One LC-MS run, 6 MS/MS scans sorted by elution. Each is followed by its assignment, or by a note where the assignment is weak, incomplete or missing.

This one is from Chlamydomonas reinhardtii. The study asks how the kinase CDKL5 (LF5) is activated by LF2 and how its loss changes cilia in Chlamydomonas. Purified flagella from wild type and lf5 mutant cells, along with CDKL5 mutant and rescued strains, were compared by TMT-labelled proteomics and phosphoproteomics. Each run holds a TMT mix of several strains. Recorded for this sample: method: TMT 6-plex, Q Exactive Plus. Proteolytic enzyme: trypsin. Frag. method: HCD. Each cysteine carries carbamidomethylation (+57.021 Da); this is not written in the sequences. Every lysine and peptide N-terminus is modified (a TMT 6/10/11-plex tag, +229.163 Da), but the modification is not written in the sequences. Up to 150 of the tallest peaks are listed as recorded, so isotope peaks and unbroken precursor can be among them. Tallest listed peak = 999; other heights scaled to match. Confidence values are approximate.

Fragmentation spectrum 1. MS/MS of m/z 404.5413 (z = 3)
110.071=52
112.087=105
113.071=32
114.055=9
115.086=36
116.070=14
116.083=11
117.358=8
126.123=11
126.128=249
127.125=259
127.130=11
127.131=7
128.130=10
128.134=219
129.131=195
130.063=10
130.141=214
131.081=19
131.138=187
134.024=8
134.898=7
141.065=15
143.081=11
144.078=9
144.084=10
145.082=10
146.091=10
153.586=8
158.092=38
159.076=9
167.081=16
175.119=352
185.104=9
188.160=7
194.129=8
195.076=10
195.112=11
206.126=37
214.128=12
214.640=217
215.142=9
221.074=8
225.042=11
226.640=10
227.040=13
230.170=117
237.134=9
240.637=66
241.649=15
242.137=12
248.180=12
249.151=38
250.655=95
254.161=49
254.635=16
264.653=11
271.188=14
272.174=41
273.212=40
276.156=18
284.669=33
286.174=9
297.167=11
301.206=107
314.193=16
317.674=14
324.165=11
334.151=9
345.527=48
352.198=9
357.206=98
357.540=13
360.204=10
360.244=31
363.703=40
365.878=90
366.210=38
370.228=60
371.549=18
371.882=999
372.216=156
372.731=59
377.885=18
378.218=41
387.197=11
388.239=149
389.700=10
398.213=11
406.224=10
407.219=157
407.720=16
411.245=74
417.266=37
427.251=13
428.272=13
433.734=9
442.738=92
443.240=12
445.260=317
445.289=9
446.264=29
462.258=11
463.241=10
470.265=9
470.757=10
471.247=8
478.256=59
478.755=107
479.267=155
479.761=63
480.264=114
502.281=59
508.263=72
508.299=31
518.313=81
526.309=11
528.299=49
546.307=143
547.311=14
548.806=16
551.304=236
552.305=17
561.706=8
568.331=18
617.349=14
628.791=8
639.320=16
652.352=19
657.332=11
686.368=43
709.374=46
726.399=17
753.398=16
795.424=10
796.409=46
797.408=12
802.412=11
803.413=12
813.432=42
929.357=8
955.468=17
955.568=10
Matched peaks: 371.882 p-H3PO4+++, 175.119 y1, 445.260 b3, 127.125 tag reporter, 126.128 tag reporter, 128.134 tag reporter, 214.640 y3++, 130.141 tag reporter, 129.131 tag reporter, 131.138 tag reporter, 407.219 y8-H3PO4++, 372.216 p-H3PO4+++ isotope, 388.239 b2, 546.307 b4, 230.170 intact tag, 301.206 b1, 112.087 imm. R-NH3, 518.313 a4, 411.245 y3-NH3, 370.228 b2-H2O, 254.161 int. PR, 528.299 b4-H2O, 686.368 b6-H3PO4, 813.432 y8-H3PO4, 273.212 a1, 363.703 y7-H3PO4++, 158.092 y1-NH3, 249.151 y4-H3PO4++, 417.266 a3, 206.126 y3-NH3++, 284.669 y5-H3PO4++, 360.244 a2, 446.264 b3 isotope, 131.081 int. GT-CO, 568.331 y5-H3PO4, 726.399 y7-H3PO4, 407.720 y8-H3PO4++ isotope, 314.193 y2-NH3, 141.065 int. GT-H2O, 617.349 b5, 547.311 b4 isotope, 427.251 b3-H2O, 428.272 y3, 126.123 tag reporter, 127.130 tag reporter, 128.130 tag reporter, 470.265 b8-H3PO4++, 159.076 int. GT, 215.142 y3++ isotope, 127.131 tag reporter
Proposed peptides:
- ASGTAS(+79.97)PRR, probability 0.95
Modifications: phosphorylation on S6; Intensity explained: 67%; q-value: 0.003; Protein match: Uncharacterized protein (CHLRE_08g369250v5, A0A2K3DH26); Position in protein: 98-106

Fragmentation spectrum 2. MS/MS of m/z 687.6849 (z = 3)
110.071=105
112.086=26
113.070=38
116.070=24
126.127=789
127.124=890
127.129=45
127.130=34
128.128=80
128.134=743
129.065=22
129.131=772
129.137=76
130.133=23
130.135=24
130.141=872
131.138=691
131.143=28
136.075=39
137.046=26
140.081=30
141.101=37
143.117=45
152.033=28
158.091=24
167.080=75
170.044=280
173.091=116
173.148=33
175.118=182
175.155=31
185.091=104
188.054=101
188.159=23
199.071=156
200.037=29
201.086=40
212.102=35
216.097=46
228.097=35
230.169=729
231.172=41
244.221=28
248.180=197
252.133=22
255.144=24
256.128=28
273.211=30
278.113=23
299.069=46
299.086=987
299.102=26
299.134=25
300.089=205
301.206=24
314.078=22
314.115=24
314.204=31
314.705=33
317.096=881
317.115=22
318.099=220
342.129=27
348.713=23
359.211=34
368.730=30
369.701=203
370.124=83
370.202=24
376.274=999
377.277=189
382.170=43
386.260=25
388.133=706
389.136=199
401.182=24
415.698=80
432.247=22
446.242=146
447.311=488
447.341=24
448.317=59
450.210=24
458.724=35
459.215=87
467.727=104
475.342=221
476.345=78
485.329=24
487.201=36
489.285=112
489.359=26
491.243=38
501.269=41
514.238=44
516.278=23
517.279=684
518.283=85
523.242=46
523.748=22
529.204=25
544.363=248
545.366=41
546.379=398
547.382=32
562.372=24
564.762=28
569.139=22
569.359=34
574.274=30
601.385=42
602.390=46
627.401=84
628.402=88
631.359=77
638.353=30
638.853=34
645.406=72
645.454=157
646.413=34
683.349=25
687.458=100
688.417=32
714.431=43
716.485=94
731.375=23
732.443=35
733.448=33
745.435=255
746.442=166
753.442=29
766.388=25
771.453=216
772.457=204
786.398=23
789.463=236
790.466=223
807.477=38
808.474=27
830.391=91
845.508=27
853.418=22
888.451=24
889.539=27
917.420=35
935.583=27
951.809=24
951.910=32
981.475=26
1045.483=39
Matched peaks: 376.274 y1, 127.124 tag reporter, 130.141 tag reporter, 126.127 tag reporter, 129.131 tag reporter, 128.134 tag reporter, 230.169 intact tag, 131.138 tag reporter, 517.279 b3, 447.311 y2, 546.379 y3, 377.277 y1 isotope, 446.242 b2, 489.285 a3, 716.485 y5, 830.391 b6-H3PO4, 518.283 b3 isotope, 128.128 tag reporter, 129.137 tag reporter, 448.317 y2 isotope, 127.129 tag reporter, 231.172 intact tag isotope, 1045.483 b8-H3PO4, 917.420 b7-H3PO4, 127.130 tag reporter, 359.211 b1, 547.382 y3 isotope, 131.143 tag reporter, 256.128 int. SAP, 683.349 b5-H3PO4, 130.135 tag reporter, 130.133 tag reporter
Proposed peptides:
- ESAPS(+79.97)M(+15.99)SQTTAVVAK, probability 0.95
- ESAPSM(+15.99)S(+79.97)QTTAVVAK, probability 0.05
These differ only in where the modification sits.
Modifications: phosphorylation on S5 and oxidation on M6; Intensity explained: 48%; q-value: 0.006; Protein match: MIR domain-containing protein (CHLRE_16g665450v5, A0A2K3CTW4); Position in protein: 1880-1894

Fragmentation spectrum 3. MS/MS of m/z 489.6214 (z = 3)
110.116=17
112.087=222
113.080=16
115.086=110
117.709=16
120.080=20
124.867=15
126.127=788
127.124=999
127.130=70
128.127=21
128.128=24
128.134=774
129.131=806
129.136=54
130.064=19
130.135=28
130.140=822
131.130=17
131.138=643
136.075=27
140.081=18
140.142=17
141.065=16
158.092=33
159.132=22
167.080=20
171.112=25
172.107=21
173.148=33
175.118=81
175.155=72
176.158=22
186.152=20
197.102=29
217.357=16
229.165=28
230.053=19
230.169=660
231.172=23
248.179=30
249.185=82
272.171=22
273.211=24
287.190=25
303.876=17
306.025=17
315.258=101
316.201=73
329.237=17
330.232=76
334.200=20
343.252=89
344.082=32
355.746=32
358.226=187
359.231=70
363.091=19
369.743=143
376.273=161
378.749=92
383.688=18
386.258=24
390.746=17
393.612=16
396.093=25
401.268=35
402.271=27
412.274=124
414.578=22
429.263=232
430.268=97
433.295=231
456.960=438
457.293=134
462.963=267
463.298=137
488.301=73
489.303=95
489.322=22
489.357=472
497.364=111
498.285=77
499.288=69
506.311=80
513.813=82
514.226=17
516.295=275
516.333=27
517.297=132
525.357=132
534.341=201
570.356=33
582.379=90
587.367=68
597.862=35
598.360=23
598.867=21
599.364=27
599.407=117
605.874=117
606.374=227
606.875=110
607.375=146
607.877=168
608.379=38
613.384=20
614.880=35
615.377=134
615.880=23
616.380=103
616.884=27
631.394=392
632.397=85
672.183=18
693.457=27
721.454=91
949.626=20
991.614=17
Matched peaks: 127.124 tag reporter, 130.140 tag reporter, 129.131 tag reporter, 126.127 tag reporter, 128.134 tag reporter, 230.169 intact tag, 131.138 tag reporter, 456.960 p-H3PO4+++, 631.394 y4, 433.295 y2, 112.087 imm. R-NH3, 534.341 y3, 376.273 y1, 369.743 b5-H3PO4++, 457.293 p-H3PO4+++ isotope, 525.357 b3-H3PO4, 412.274 b2-H3PO4, 315.258 a1, 582.379 b4-H3PO4, 343.252 b1, 632.397 y4 isotope, 513.813 y8-H3PO4++, 316.201 y4++, 127.130 tag reporter, 129.136 tag reporter, 130.135 tag reporter, 516.333 y3-H2O, 128.128 tag reporter, 231.172 intact tag isotope, 128.127 tag reporter, 613.384 y4-H2O
Proposed peptides:
- LS(+79.97)LGRPTGK, probability 0.99
Modifications: phosphorylation on S2; Intensity explained: 61%; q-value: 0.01; Protein match: Calponin-homology (CH) domain-containing protein (CHLRE_17g704300v5, A0A2K3CP55); Position in protein: 2896-2904

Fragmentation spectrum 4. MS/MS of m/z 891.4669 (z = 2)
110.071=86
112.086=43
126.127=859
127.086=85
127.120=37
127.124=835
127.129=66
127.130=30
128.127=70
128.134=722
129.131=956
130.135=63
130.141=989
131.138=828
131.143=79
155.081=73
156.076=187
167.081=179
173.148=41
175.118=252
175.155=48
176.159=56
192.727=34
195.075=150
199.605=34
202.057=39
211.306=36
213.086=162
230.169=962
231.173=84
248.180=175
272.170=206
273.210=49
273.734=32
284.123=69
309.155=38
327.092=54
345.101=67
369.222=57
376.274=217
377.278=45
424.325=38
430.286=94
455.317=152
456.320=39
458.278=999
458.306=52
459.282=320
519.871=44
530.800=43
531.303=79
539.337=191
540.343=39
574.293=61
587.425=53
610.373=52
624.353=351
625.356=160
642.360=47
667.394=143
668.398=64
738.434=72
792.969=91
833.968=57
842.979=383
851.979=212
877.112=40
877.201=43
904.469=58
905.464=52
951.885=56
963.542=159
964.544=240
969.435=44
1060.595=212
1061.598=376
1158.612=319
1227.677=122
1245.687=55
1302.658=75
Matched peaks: no ion series assigned
Proposed peptides: unknown

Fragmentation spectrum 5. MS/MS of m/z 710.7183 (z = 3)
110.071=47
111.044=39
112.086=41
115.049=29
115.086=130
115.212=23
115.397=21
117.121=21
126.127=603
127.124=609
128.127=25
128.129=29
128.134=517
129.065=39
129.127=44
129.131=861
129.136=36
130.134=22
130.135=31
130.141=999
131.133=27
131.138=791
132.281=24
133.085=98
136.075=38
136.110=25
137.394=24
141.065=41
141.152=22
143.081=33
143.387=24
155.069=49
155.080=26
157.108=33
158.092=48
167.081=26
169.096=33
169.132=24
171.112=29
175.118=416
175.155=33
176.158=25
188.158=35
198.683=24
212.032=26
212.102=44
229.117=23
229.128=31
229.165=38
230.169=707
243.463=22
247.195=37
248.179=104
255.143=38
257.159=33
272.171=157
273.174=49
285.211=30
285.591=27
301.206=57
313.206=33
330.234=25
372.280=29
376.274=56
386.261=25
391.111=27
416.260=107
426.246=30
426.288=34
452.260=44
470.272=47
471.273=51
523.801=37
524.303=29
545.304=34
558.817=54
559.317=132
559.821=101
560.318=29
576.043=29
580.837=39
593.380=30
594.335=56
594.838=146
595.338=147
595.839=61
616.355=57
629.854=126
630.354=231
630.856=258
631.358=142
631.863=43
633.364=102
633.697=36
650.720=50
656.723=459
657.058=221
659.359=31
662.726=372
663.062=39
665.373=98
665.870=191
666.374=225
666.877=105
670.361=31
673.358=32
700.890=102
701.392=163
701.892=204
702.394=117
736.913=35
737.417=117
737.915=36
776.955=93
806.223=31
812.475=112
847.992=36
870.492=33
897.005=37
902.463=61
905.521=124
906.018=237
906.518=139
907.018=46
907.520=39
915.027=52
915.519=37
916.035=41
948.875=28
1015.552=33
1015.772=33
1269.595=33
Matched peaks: 130.141 tag reporter, 129.131 tag reporter, 131.138 tag reporter, 230.169 intact tag, 127.124 tag reporter, 126.127 tag reporter, 128.134 tag reporter, 175.118 y1, 559.317 b3-H3PO4, 416.260 y4, 665.373 b7++, 902.463 y8, 158.092 y1-NH3, 129.127 tag reporter, 112.086 imm. R-NH3, 129.136 tag reporter, 426.288 b2-CH4SO, 545.304 y5, 1015.552 y9, 257.159 y2-NH3, 157.108 y1-H2O, 673.358 y6, 130.135 tag reporter, 128.129 tag reporter, 560.318 b3-H3PO4 isotope, 131.133 tag reporter, 128.127 tag reporter, 130.134 tag reporter
Proposed peptides:
- M(+15.99)LS(+79.97)KTLTQQEAAVR, probability 0.75
- M(+15.99)LSKT(+79.97)LTQQEAAVR, probability 0.15
These differ only in where the modification sits.
Protein match: Serine/threonine-protein phosphatase (CHLRE_09g391023v5, A0A2K3DE67); Position in protein: 1-14

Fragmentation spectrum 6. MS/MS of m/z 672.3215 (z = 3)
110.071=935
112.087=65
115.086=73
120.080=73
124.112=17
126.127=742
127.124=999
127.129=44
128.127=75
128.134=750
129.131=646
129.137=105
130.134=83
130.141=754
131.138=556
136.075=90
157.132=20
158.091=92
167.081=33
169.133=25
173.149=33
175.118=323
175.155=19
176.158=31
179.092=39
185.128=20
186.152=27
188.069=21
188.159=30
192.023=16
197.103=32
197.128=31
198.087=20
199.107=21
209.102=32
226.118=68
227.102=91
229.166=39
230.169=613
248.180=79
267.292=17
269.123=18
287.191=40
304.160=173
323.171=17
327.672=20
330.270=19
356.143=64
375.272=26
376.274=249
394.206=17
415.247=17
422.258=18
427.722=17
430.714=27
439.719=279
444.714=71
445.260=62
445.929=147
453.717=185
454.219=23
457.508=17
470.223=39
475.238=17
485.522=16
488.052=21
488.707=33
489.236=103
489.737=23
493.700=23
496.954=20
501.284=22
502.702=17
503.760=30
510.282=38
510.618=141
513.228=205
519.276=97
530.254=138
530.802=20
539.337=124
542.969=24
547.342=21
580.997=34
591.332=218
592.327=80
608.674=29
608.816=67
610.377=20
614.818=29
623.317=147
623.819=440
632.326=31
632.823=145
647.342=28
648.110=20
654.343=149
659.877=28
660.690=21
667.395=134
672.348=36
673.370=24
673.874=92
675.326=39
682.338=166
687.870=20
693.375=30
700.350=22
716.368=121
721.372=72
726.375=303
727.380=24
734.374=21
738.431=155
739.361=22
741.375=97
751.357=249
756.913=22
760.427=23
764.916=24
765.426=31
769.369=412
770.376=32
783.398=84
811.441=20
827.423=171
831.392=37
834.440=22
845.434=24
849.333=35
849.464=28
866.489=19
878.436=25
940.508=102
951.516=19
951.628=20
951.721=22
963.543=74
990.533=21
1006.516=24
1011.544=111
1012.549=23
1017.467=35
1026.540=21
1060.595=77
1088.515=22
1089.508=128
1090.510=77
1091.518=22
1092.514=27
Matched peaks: 127.124 tag reporter, 110.071 imm. H, 130.141 tag reporter, 128.134 tag reporter, 126.127 tag reporter, 129.131 tag reporter, 230.169 intact tag, 131.138 tag reporter, 769.369 b5-H3PO4, 175.118 y1, 726.375 y6, 513.228 y4-NH3, 453.717 b6-H3PO4++, 304.160 y2, 827.423 y7, 682.338 b4-H3PO4, 530.254 y4, 1011.544 y9, 129.137 tag reporter, 489.236 b7-H3PO4++, 940.508 y8, 519.276 b3-H3PO4, 158.091 y1-NH3, 136.075 imm. Y, 130.134 tag reporter, 128.127 tag reporter, 112.087 imm. R-NH3, 356.143 int. PEE, 127.129 tag reporter, 287.191 b1, 849.333 b5-H2O, 770.376 b5-H3PO4 isotope, 727.380 y6 isotope, 454.219 b6-H3PO4++ isotope, 493.700 b6-H2O++, 489.737 b7-H3PO4++ isotope, 1012.549 y9 isotope, 422.258 a2, 502.702 b6++
Proposed peptides:
- GYS(+79.97)YSHAITPVPEER, probability 0.55
- GYSYS(+79.97)HAITPVPEER, probability 0.45
These differ only in where the modification sits.
Protein match: Polycystin cation channel PKD1/PKD2 domain-containing protein (CHLRE_13g569550v5, A0A2K3CZJ6); Position in protein: 4247-4261